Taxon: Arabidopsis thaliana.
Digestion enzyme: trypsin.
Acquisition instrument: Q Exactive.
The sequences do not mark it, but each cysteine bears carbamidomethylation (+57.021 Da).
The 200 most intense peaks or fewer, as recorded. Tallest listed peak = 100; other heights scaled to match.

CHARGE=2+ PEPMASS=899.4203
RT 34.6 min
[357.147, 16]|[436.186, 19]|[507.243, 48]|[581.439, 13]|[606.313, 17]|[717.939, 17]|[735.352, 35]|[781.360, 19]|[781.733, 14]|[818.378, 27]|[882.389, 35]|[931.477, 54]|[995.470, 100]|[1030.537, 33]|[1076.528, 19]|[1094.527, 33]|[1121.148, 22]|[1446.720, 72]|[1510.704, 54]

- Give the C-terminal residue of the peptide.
  R = arginine.

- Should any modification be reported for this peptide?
  Yes, record oxidation on M9.

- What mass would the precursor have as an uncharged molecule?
  The calculation (m/z − 1.00728) × 2 returns 1796.826 Da.

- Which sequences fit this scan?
  WTSSNQVLM[Oxidation]EVACTR, 99%

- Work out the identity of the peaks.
  995.470 y8
1446.720 y13-CH4SO
931.477 y8-CH4SO
1510.704 y13
507.243 y4
735.352 y6
882.389 y7
1030.537 y9-CH4SO
1094.527 y9
1076.528 y9-H2O
606.313 y5

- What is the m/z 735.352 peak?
  m/z 735.352 represents y6, namely the last 6 residues (EVACTR), charge 1+.

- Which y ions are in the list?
  y4, y5, y6, y7, y8, y9 and y13.

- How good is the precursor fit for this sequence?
  A theoretical m/z of 899.4166 puts the error at +4.2 ppm.